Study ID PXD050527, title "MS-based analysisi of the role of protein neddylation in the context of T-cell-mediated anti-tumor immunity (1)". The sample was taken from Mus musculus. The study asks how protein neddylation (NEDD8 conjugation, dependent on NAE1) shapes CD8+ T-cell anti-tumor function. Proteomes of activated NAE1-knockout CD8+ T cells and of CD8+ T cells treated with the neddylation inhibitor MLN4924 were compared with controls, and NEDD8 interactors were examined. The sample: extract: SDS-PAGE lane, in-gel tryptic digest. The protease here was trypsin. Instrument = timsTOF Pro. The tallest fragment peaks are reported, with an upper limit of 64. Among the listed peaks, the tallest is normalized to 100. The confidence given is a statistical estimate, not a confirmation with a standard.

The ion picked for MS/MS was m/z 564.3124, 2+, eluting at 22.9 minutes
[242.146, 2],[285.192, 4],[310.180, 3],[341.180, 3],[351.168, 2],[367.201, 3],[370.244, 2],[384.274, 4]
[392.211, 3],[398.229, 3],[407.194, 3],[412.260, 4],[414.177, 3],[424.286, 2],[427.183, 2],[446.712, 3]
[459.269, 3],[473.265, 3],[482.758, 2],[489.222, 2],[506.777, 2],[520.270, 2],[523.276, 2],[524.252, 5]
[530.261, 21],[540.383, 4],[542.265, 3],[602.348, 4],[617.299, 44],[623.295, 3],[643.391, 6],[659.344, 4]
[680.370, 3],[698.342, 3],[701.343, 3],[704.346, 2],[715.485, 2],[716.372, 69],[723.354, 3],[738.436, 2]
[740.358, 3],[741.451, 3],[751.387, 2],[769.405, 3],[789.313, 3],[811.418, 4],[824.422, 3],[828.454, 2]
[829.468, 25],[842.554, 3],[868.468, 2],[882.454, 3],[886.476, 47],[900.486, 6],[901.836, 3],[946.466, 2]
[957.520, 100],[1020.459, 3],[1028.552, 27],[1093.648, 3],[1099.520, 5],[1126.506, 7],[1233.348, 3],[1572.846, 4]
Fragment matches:
310.180  y2
367.201  y3
407.194  VSYG internal
412.260  b5
530.261  y4
617.299  y5
716.372  y6
868.468  y8-H2O
886.476  y8
957.520  y9
1028.552  y10
Hits:
#1 VAAGIVSYGYK [0.99]
Error: +7.1 ppm | Matched intensity: 63% | Neutral mass: 1126.610 Da | Residues whose order the peaks leave open: G4-I5, Y10-K11